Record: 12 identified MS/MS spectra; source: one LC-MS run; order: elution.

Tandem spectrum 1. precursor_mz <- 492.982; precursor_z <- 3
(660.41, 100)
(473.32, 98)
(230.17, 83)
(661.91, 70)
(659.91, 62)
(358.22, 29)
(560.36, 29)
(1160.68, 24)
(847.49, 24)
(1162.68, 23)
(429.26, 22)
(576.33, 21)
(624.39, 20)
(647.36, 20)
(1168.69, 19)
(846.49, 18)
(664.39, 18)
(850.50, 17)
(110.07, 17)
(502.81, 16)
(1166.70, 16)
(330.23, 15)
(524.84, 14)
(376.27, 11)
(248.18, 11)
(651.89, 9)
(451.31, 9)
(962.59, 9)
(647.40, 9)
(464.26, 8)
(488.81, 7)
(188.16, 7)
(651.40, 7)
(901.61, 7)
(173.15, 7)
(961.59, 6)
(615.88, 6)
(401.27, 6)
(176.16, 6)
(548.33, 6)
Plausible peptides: {"(tmt)-QAFAK(tmt)PK(tmt)": "99%"}
PTMs: a TMT 6/10/11-plex tag on the N-terminus, a TMT 6/10/11-plex tag on K5 and a TMT 6/10/11-plex tag on K7
Chemical formula: C61[13C]12H120N13[15N]3O15
Observed mass: 1475.924 Da
Assigned peaks:
| m/z | ion |
|---|---|
| 230.17 | whole tag |
| 330.23 | a1 |
| 358.22 | b1 |
| 376.27 | y1 |
| 401.27 | a2 |
| 429.26 | b2 |
| 451.31 | y4^2 |
| 473.32 | y2 |
| 502.81 | b5^2 |
| 524.84 | y5^2 |
| 548.33 | a3 |
| 560.36 | y6^2 |
| 576.33 | b3 |
| 647.36 | b4 |
| 647.40 | int AFAK(tmt) |
| 901.61 | y4 |

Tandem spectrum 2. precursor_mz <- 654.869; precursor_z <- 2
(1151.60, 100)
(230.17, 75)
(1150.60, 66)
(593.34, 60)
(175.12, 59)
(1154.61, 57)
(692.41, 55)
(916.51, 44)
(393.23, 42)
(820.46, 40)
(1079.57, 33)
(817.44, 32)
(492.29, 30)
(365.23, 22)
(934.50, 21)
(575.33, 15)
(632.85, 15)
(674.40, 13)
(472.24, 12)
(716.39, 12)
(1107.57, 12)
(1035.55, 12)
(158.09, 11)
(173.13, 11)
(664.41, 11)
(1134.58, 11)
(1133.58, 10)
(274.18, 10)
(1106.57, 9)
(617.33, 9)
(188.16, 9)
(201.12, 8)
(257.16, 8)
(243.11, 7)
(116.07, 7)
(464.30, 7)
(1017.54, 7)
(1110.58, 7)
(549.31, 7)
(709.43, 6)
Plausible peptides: {"(tmt)-YVTVQNTVR": "99%"}
PTMs: a TMT 6/10/11-plex tag on the N-terminus
Chemical formula: C55[13C]4H98N15[15N]O17
Observed mass: 1307.723 Da
Assigned peaks:
| m/z | ion |
|---|---|
| 158.09 | y1-17 |
| 173.13 | int VT-28 |
| 175.12 | y1 |
| 201.12 | int VT |
| 230.17 | whole tag |
| 243.11 | int QN |
| 257.16 | y2-17 |
| 274.18 | y2 |
| 365.23 | a1 |
| 393.23 | b1 |
| 464.30 | a2 |
| 472.24 | y4-17 |
| 492.29 | b2 |
| 575.33 | b3-18 |
| 593.34 | b3 |
| 617.33 | y5 |
| 664.41 | a4 |
| 674.40 | b4-18 |
| 692.41 | b4 |
| 716.39 | y6 |
| 817.44 | y7 |
| 820.46 | b5 |
| 916.51 | y8 |
| 934.50 | b6 |
| 1017.54 | b7-18 |
| 1035.55 | b7 |

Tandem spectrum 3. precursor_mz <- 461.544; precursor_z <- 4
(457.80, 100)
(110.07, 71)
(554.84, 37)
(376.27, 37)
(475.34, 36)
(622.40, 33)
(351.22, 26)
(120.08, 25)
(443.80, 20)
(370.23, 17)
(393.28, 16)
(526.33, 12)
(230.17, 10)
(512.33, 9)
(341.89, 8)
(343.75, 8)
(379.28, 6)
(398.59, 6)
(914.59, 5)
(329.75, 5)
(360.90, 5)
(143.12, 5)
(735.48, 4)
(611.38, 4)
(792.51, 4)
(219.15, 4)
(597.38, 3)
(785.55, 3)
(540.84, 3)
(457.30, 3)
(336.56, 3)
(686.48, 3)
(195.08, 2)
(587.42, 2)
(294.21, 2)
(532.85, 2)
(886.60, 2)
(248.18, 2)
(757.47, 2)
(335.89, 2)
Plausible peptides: {"(tmt)-K(tmt)VVEHGLFVK(tmt)": "99%"}
PTMs: a TMT 6/10/11-plex tag on the N-terminus, a TMT 6/10/11-plex tag on K1 and a TMT 6/10/11-plex tag on K10
Chemical formula: C79[13C]12H150N17[15N]3O19
Observed mass: 1842.147 Da
Assigned peaks:
| m/z | ion |
|---|---|
| 110.07 | imm(H) |
| 120.08 | imm(F) |
| 195.08 | int HG |
| 230.17 | whole tag |
| 294.21 | b1^2 |
| 343.75 | b2^2 |
| 351.22 | b5^3 |
| 370.23 | b6^3 |
| 376.27 | y1 |
| 393.28 | b3^2 |
| 457.80 | b4^2 |
| 475.34 | y2 |
| 526.33 | b5^2 |
| 554.84 | b6^2 |
| 587.42 | b1 |
| 611.38 | b7^2 |
| 622.40 | y3 |
| 686.48 | b2 |
| 735.48 | y4 |
| 785.55 | b3 |
| 792.51 | y5 |
| 886.60 | a4 |
| 914.59 | b4 |

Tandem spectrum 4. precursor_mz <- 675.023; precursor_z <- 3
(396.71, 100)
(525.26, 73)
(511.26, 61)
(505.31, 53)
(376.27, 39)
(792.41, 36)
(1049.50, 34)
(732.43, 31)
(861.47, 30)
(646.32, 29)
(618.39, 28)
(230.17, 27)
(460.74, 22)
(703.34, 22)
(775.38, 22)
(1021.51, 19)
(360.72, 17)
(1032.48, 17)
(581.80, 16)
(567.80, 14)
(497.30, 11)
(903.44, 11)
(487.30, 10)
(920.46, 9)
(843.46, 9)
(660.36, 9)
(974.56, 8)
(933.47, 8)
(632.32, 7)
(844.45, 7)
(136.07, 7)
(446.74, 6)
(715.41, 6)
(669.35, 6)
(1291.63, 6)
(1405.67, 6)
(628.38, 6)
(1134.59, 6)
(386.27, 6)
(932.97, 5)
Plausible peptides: {"(tmt)-RQYDQEIENLEK(tmt)": "99%"}
PTMs: a TMT 6/10/11-plex tag on the N-terminus and a TMT 6/10/11-plex tag on K12
Chemical formula: C82[13C]8H145N21[15N]2O29
Observed mass: 2022.047 Da
Assigned peaks:
| m/z | ion |
|---|---|
| 136.07 | imm(Y) |
| 230.17 | whole tag |
| 376.27 | y1 |
| 386.27 | b1 |
| 396.71 | b4^2 |
| 460.74 | b5^2 |
| 487.30 | y2-18 |
| 497.30 | b2-17 |
| 505.31 | y2 |
| 525.26 | b6^2 |
| 581.80 | b7^2 |
| 618.39 | y3 |
| 646.32 | b8^2 |
| 660.36 | b3-17 |
| 669.35 | prec-17^3 |
| 703.34 | b9^2 |
| 715.41 | y4-17 |
| 732.43 | y4 |
| 775.38 | b4-17 |
| 792.41 | b4 |
| 843.46 | y5-18 |
| 844.45 | y5-17 |
| 861.47 | y5 |
| 903.44 | b5-17 |
| 920.46 | b5 |
| 974.56 | y6 |
| 1021.51 | a6 |
| 1032.48 | b6-17 |
| 1049.50 | b6 |
| 1291.63 | b8 |
| 1405.67 | b9 |

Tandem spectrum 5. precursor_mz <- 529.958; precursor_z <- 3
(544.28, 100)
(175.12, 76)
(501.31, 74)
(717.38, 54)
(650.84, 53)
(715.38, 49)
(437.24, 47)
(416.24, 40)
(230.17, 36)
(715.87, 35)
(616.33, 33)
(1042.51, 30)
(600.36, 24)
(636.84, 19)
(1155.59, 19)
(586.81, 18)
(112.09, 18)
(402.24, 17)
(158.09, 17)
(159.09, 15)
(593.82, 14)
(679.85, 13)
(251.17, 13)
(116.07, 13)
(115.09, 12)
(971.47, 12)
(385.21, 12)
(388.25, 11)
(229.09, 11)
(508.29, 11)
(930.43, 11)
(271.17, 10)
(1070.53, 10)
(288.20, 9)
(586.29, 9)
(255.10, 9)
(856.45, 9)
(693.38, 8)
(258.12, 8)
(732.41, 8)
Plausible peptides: {"(tmt)-WIADRTDVNIR": "99%"}
PTMs: a TMT 6/10/11-plex tag on the N-terminus
Chemical formula: C67[13C]4H115N20[15N]O20
Observed mass: 1586.852 Da
Assigned peaks:
| m/z | ion |
|---|---|
| 112.09 | imm(R-17) |
| 158.09 | y1-17 |
| 159.09 | imm(W) |
| 175.12 | y1 |
| 230.17 | whole tag |
| 271.17 | y2-17 |
| 288.20 | y2 |
| 385.21 | y3-17 |
| 388.25 | a1 |
| 402.24 | y3 |
| 416.24 | b1 |
| 437.24 | y7^2 |
| 501.31 | y4 |
| 544.28 | b7^2 |
| 586.81 | y10^2 |
| 593.82 | b8^2 |
| 600.36 | b3 |
| 616.33 | y5 |
| 650.84 | b9^2 |
| 715.38 | b4 |
| 717.38 | y6 |
| 856.45 | y7-17 |
| 971.47 | y8-17 |
| 1042.51 | y9-17 |
| 1070.53 | b7-17 |
| 1155.59 | y10-17 |

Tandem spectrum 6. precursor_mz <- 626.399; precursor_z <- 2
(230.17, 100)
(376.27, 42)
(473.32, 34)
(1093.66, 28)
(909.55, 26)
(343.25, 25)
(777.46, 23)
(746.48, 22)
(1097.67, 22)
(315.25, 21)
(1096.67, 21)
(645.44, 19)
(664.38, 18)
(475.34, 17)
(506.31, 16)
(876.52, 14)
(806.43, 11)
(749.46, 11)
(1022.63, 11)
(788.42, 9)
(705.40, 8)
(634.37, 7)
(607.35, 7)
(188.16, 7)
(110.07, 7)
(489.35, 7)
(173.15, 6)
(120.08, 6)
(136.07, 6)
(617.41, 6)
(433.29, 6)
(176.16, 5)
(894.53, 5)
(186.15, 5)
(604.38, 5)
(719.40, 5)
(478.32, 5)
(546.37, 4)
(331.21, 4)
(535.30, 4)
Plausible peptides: {"(tmt)-LYTGLVK(tmt)": "99%"}
PTMs: a TMT 6/10/11-plex tag on the N-terminus and a TMT 6/10/11-plex tag on K7
Chemical formula: C54[13C]8H104N10[15N]2O14
Observed mass: 1250.783 Da
Assigned peaks:
| m/z | ion |
|---|---|
| 136.07 | imm(Y) |
| 230.17 | whole tag |
| 315.25 | a1 |
| 343.25 | b1 |
| 376.27 | y1 |
| 475.34 | y2 |
| 478.32 | a2 |
| 506.31 | b2 |
| 607.35 | b3 |
| 645.44 | y4 |
| 664.38 | b4 |
| 746.48 | y5 |
| 749.46 | a5 |
| 777.46 | b5 |
| 876.52 | b6 |
| 909.55 | y6 |

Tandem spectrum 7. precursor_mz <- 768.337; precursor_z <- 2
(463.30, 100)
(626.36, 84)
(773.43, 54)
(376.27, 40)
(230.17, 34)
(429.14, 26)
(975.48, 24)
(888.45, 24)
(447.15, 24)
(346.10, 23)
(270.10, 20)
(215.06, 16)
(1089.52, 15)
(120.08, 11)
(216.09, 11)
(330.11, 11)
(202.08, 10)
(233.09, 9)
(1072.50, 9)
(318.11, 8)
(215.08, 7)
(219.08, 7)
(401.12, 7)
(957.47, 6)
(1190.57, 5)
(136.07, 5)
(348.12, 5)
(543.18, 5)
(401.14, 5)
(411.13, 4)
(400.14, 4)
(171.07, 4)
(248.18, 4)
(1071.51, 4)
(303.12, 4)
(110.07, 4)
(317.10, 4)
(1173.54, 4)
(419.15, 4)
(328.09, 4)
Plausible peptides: {"(ac)-GDMTNSDFYSK(tmt)": "99%"}
PTMs: acetylation on the N-terminus and a TMT 6/10/11-plex tag on K11
Chemical formula: C63[13C]4H99N14[15N]O24S
Observed mass: 1534.659 Da
Assigned peaks:
| m/z | ion |
|---|---|
| 120.08 | imm(F) |
| 136.07 | imm(Y) |
| 202.08 | int NS |
| 215.06 | b2 |
| 215.08 | int MT-18 |
| 216.09 | int TN |
| 230.17 | whole tag |
| 233.09 | int MT |
| 303.12 | int TNS |
| 317.10 | int NSD |
| 318.11 | a3 |
| 328.09 | b3-18 |
| 330.11 | int DMT-18 |
| 346.10 | b3 |
| 348.12 | int DMT |
| 376.27 | y1 |
| 419.15 | a4 |
| 429.14 | b4-18 |
| 447.15 | b4 |
| 463.30 | y2 |
| 543.18 | b5-18 |
| 626.36 | y3 |
| 773.43 | y4 |
| 888.45 | y5 |
| 957.47 | y6-18 |
| 975.48 | y6 |
| 1071.51 | y7-18 |
| 1072.50 | y7-17 |
| 1089.52 | y7 |
| 1173.54 | y8-17 |
| 1190.57 | y8 |

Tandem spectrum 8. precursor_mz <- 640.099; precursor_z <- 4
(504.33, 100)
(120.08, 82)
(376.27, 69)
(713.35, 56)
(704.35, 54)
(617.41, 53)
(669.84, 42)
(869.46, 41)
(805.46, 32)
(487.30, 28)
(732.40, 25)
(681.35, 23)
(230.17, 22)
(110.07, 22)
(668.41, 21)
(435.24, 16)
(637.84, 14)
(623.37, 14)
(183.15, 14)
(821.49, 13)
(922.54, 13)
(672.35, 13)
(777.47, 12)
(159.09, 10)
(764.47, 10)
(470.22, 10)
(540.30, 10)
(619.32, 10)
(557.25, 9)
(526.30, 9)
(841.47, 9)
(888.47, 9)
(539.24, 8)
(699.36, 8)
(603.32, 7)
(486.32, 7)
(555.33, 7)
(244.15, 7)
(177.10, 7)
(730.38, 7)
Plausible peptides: {"(tmt)-M(ox)ELLHPLGSDSPITGFLQK(tmt)": "99%"}
PTMs: a TMT 6/10/11-plex tag on the N-terminus, oxidation on M1 and a TMT 6/10/11-plex tag on K19
Chemical formula: C110[13C]8H191N25[15N]2O33S
Observed mass: 2556.367 Da
Assigned peaks:
| m/z | ion |
|---|---|
| 110.07 | imm(H) |
| 120.08 | imm(F) |
| 230.17 | whole tag |
| 244.15 | y2-17^2 |
| 376.27 | y1 |
| 435.24 | b5^2 |
| 470.22 | int PLGSD |
| 486.32 | y2-18 |
| 487.30 | y2-17 |
| 504.33 | y2 |
| 540.30 | b7^2 |
| 555.33 | b3-64 |
| 557.25 | int PLGSDS |
| 603.32 | b9-18^2 |
| 617.41 | y3 |
| 619.32 | b3 |
| 668.41 | b4-64 |
| 669.84 | b10^2 |
| 704.35 | b11-18^2 |
| 713.35 | b11^2 |
| 732.40 | b4 |
| 764.47 | y4 |
| 805.46 | b5-64 |
| 821.49 | y5 |
| 841.47 | a5 |
| 869.46 | b5 |
| 922.54 | y6 |

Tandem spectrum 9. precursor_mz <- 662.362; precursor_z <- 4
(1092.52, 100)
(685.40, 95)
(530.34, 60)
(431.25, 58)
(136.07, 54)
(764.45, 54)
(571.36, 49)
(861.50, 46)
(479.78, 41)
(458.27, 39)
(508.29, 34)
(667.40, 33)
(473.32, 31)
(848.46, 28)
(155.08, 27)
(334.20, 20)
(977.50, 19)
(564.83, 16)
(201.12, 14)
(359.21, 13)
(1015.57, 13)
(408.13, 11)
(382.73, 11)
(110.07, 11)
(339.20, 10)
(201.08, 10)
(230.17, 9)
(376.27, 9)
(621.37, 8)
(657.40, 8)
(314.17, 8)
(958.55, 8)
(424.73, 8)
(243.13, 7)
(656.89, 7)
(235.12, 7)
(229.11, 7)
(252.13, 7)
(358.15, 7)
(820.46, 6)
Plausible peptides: {"(tmt)-EVINYEDIEALIGPPPHGPK(tmt)": "99%"}
PTMs: a TMT 6/10/11-plex tag on the N-terminus and a TMT 6/10/11-plex tag on K20
Chemical formula: C116[13C]8H194N26[15N]2O35
Observed mass: 2645.419 Da
Assigned peaks:
| m/z | ion |
|---|---|
| 110.07 | imm(H) |
| 136.07 | imm(Y) |
| 155.08 | int GP |
| 201.08 | int EA |
| 201.12 | int DI-28 |
| 229.11 | int DI |
| 230.17 | whole tag |
| 235.12 | int PH |
| 243.13 | int IE |
| 252.13 | int GPP |
| 314.17 | int IEA |
| 334.20 | y4^2 |
| 339.20 | y8^3 |
| 358.15 | int EDI |
| 359.21 | b1 |
| 376.27 | y1 |
| 382.73 | y5^2 |
| 408.13 | int YED |
| 431.25 | y6^2 |
| 458.27 | b2 |
| 473.32 | y2 |
| 479.78 | y7^2 |
| 508.29 | y8^2 |
| 530.34 | y3 |
| 564.83 | y9^2 |
| 571.36 | b3 |
| 621.37 | y10^2 |
| 656.89 | y11^2 |
| 657.40 | y11^2 isotope |
| 667.40 | y4 |
| 685.40 | b4 |
| 764.45 | y5 |
| 820.46 | a5 |
| 848.46 | b5 |
| 861.50 | y6 |
| 958.55 | y7 |
| 977.50 | b6 |
| 1015.57 | y8 |
| 1092.52 | b7 |

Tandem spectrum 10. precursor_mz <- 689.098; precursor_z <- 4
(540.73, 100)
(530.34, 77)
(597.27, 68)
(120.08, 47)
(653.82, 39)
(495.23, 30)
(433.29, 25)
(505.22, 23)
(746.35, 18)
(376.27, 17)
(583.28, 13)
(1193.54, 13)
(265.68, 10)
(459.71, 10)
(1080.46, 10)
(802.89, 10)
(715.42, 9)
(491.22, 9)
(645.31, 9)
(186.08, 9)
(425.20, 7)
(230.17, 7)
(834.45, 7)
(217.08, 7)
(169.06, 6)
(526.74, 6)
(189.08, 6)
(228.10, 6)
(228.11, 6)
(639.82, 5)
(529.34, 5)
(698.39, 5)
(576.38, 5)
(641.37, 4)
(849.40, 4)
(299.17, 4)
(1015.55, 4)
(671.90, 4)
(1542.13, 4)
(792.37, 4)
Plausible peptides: {"(tmt)-YHDFGC(cam)ALLANLFASEGQPGK(tmt)": "99%"}
PTMs: a TMT 6/10/11-plex tag on the N-terminus, carbamidomethylation on C6 and a TMT 6/10/11-plex tag on K21
Chemical formula: C119[13C]8H191N29[15N]2O35S
Observed mass: 2752.363 Da
Assigned peaks:
| m/z | ion |
|---|---|
| 120.08 | imm(F) |
| 186.08 | int AN |
| 189.08 | int SE-28 |
| 217.08 | int SE |
| 230.17 | whole tag |
| 265.68 | y3^2 |
| 299.17 | int LAN |
| 376.27 | y1 |
| 425.20 | b5^2 |
| 433.29 | y2 |
| 505.22 | b6^2 |
| 530.34 | y3 |
| 540.73 | b7^2 |
| 597.27 | b8^2 |
| 641.37 | y4-17 |
| 645.31 | b3 |
| 653.82 | b9^2 |
| 698.39 | y5-17 |
| 715.42 | y5 |
| 746.35 | b11^2 |
| 802.89 | b12^2 |
| 849.40 | b5 |
| 1080.46 | b7 |
| 1193.54 | b8 |

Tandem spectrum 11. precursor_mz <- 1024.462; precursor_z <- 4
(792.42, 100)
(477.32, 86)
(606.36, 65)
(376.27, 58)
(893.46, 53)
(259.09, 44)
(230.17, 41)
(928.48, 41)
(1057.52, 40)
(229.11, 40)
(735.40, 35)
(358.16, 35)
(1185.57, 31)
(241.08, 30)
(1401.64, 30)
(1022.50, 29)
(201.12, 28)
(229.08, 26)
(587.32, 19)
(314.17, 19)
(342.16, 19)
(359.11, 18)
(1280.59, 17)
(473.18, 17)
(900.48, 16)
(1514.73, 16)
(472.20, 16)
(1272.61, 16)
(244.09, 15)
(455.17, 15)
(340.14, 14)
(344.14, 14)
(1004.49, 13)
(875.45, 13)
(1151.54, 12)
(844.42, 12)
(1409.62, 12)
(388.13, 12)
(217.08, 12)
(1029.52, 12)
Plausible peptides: {"(ac)-ADIDNK(tmt)EQSELDQDLEDVEEVEEEETGEETK(tmt)": "99%"}
PTMs: acetylation on the N-terminus, a TMT 6/10/11-plex tag on K6 and a TMT 6/10/11-plex tag on K31
Chemical formula: C163[13C]8H270N38[15N]2O75
Observed mass: 4093.819 Da
Assigned peaks:
| m/z | ion |
|---|---|
| 201.12 | int DI-28 |
| 217.08 | int SE |
| 229.08 | b2 |
| 229.11 | int DI |
| 230.17 | whole tag |
| 241.08 | int EE-18 |
| 244.09 | int DQ |
| 259.09 | int EE |
| 314.17 | a3 |
| 340.14 | int ELD-18 |
| 342.16 | b3 |
| 344.14 | int DID |
| 358.16 | int ELD |
| 359.11 | int DQD |
| 376.27 | y1 |
| 388.13 | int EEE |
| 472.20 | int LDQD |
| 473.18 | int DLED |
| 477.32 | y2 |
| 587.32 | int DNK(tmt) |
| 606.36 | y3 |
| 735.40 | y4 |
| 792.42 | y5 |
| 875.45 | y6-18 |
| 893.46 | y6 |
| 900.48 | a6 |
| 928.48 | b6 |
| 1004.49 | y7-18 |
| 1022.50 | y7 |
| 1029.52 | a7 |
| 1057.52 | b7 |
| 1151.54 | y8 |
| 1185.57 | b8 |
| 1272.61 | b9 |
| 1280.59 | y9 |
| 1401.64 | b10 |
| 1409.62 | y10 |
| 1514.73 | b11 |

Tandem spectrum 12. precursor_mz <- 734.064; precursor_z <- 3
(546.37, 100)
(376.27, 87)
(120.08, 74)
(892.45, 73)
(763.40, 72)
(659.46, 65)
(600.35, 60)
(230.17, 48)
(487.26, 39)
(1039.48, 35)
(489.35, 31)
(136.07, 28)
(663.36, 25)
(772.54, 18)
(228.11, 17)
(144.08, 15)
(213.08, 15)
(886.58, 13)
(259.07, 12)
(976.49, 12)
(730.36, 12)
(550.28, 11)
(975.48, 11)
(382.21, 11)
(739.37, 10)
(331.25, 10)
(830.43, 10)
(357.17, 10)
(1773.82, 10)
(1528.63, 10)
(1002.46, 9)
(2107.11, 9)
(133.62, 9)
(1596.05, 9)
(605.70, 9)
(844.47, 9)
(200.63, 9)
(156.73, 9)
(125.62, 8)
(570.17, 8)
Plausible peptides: {"(tmt)-EQLYEM(ox)FQNILGIK(tmt)": "99%"}
PTMs: a TMT 6/10/11-plex tag on the N-terminus, oxidation on M6 and a TMT 6/10/11-plex tag on K14
Chemical formula: C95[13C]8H164N20[15N]2O28S
Observed mass: 2199.170 Da
Assigned peaks:
| m/z | ion |
|---|---|
| 120.08 | imm(F) |
| 136.07 | imm(Y) |
| 230.17 | whole tag |
| 376.27 | y1 |
| 487.26 | b2 |
| 489.35 | y2 |
| 546.37 | y3 |
| 600.35 | b3 |
| 659.46 | y4 |
| 763.40 | b4 |
| 772.54 | y5 |
| 886.58 | y6 |
| 892.45 | b5 |
| 975.48 | b6-64 |
| 976.49 | b6-64 isotope |
| 1039.48 | b6 |

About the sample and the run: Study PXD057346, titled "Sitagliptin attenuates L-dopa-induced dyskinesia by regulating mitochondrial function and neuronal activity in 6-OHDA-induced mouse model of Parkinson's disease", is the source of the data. Sample source (organism): Mus musculus. Proteins were digested with trypsin. Peptides were fragmented with HCD and the spectra were recorded on Orbitrap Exploris 240.